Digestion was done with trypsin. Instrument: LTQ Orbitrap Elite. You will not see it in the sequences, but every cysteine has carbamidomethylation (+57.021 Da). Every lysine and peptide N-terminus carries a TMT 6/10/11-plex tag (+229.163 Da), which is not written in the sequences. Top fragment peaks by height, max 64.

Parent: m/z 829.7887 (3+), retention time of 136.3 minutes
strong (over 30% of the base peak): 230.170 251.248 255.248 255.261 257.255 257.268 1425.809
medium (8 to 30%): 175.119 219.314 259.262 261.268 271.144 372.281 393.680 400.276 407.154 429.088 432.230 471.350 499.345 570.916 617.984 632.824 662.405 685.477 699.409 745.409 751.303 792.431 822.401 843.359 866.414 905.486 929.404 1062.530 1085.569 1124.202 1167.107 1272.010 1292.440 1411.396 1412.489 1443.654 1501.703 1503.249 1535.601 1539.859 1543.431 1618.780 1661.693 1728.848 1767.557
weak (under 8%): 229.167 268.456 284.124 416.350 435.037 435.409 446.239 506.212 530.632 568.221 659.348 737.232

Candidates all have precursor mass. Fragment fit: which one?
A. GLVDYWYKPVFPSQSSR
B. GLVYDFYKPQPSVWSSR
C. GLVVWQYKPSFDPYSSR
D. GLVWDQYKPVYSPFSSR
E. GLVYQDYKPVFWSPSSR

E
Matching the b and y ions to the spectrum gives 3 for A, 4 for B, 3 for C, 3 for D and 9 for E.

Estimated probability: 0.99
Identified fragments: 175.119: y1; 230.170: tag ion; 372.281: a2; 400.276: b2; 446.239: y4; 471.350: a3; 499.345: b3; 662.405: b4; 866.414: y7; 905.486: b6; 1062.530: y9; 1425.809: b8